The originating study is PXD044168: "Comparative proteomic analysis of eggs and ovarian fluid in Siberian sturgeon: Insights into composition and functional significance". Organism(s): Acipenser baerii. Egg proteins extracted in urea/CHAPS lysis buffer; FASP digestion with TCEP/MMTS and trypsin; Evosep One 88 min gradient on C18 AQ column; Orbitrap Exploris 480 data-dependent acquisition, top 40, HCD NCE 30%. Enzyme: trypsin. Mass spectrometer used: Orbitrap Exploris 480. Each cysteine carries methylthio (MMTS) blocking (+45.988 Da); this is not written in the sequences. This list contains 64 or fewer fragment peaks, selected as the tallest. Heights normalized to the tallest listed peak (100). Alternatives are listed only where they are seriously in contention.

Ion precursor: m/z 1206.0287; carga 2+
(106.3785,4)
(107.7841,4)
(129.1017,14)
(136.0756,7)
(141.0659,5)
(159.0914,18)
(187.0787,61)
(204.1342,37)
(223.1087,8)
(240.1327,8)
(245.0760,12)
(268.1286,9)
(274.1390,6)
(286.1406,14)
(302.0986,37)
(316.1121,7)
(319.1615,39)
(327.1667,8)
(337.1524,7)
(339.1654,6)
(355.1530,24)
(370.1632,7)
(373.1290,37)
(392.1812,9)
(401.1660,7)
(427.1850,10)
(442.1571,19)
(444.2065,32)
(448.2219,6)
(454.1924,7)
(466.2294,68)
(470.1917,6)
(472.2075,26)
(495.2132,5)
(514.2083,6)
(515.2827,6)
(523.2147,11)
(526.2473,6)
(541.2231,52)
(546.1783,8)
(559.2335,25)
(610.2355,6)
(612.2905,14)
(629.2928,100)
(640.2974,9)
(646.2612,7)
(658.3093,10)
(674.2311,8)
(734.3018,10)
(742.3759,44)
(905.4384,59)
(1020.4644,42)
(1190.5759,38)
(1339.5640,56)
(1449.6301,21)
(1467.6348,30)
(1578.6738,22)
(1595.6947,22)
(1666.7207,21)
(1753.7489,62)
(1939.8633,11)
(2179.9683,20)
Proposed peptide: ADEGVSVSAQQCGLDYLYFDGK 0.99
Modified residues: only the fixed ones
Elemental formula: C104H155N25O37S2
Precursor error: -1.2 ppm
Protein match: Vitellogenin (EOD39_13742, A0A662YPA3)
Location: 1361-1382
Residues the ladder does not order: A1-E3, G13-L14, G21-K22
Annotation:
129.10  y1-H2O
136.08  imm(Y)
204.13  y2
245.08  int DE
268.13  int EGV-H2O
274.14  int SVS
286.14  int EGV
302.10  int DEG
316.11  b3
319.16  y3
373.13  b4
392.18  int LDY
401.17  int DEGV
444.21  a5
448.22  y4-H2O
454.19  b5-H2O
466.23  y4
472.21  b5
541.22  b6-H2O
559.23  b6
629.29  y5
640.30  b7-H2O
658.31  b7
742.38  y6
905.44  y7
1020.46  y8
1190.58  y10
1339.56  y11
1449.63  y12-H2O
1467.63  y12
1578.67  y13-NH3
1595.69  y13
1666.72  y14
1753.75  y15
1939.86  y17